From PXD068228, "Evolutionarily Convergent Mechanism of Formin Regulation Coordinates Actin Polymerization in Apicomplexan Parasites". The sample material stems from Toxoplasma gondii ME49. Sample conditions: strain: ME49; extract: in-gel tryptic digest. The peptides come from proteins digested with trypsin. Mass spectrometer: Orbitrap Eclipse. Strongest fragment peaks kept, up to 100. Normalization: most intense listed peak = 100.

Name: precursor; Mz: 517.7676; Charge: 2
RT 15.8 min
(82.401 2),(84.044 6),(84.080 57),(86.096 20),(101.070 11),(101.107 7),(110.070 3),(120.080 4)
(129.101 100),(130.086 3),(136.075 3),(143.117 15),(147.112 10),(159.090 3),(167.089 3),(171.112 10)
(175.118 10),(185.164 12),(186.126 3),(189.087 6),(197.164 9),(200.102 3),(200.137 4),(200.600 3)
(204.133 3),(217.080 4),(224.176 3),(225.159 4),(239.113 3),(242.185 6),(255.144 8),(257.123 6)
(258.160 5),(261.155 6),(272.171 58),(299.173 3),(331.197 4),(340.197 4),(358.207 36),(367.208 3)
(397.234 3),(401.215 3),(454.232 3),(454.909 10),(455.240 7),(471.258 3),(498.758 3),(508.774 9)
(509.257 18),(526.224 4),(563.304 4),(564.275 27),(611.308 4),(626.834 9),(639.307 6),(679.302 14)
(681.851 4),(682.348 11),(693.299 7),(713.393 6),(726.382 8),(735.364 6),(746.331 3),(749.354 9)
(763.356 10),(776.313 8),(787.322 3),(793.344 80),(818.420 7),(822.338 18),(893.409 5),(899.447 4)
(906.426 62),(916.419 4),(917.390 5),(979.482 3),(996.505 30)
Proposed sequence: KLNDYEPR [99%]
Monoisotopic mass: 1033.5193 Da | Mass error: +1.3 ppm | Share of listed intensity explained: 48% | Cleavages seen: 7 of 7 | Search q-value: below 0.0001 | Protein match: Uncharacterized protein (TGME49_316250, A0A125YR48) | Location: 339-346 | Observed mass: 1033.521 Da | Order not shown by the fragments: none
Annotated peaks: 84.044 [immonium E-H2O]; 84.080 [immonium K-NH3]; 86.096 [immonium L/I]; 101.107 [a1]; 136.075 [immonium Y]; 175.118 [y1]; 224.176 [b2-H2O]; 225.159 [b2-NH3]; 242.185 [b2]; 255.144 [y2-NH3]; 272.171 [y2]; 401.215 [y3]; 454.232 [b4-NH3]; 471.258 [b4]; 509.257 [parent-NH3^2+]; 564.275 [y4]; 679.302 [y5]; 735.364 [a6]; 746.331 [b6-NH3]; 763.356 [b6]; 776.313 [y6-NH3]; 793.344 [y6]; 906.426 [y7]